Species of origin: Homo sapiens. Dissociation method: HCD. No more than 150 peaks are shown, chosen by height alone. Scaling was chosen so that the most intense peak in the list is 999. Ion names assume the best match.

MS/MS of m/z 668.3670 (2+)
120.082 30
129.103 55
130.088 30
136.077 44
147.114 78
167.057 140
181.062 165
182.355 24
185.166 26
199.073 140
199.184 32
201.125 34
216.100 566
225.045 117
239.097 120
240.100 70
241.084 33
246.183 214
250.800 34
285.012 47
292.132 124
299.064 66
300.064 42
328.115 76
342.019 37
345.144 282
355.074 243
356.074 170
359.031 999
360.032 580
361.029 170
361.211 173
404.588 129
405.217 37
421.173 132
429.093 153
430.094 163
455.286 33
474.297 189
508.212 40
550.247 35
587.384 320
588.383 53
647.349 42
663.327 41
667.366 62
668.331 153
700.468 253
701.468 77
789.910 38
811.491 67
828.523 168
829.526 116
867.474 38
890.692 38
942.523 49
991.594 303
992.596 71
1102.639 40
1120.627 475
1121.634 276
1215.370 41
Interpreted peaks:
- y1, 147.11
- y2, 246.18
- y3, 361.21
- y4, 474.30
- y5, 587.38
- y6, 700.47
- y7, 828.52
- y8, 991.59
- y9, 1120.63
- b2, 216.10
- b3, 345.14
- b4, 508.21
- y1-18, 129.10
- y1-17, 130.09
- y7-17, 811.49
- y9-18, 1102.64
- b2-17, 199.07
- b3-17, 328.12
- int YQ, 292.13
- int YQI, 405.22
- int QEY, 421.17
- imm Y, 136.08
- y5 M+1, 588.38
- y6 M+1, 701.47
- y7 M+1, 829.53
- y8 M+1, 992.60
- y9 M+1, 1121.63
ID: SQEYQILLDVK
Match confidence: 99%
Runners-up: none found
Bonds covered: 9 of 10 | From protein: Keratin, type I cytoskeletal 16 (KRT16, P08779) | Protein's organism: Homo sapiens | Observed mass: 1334.719 Da | Residues whose order the peaks leave open: S1-Q2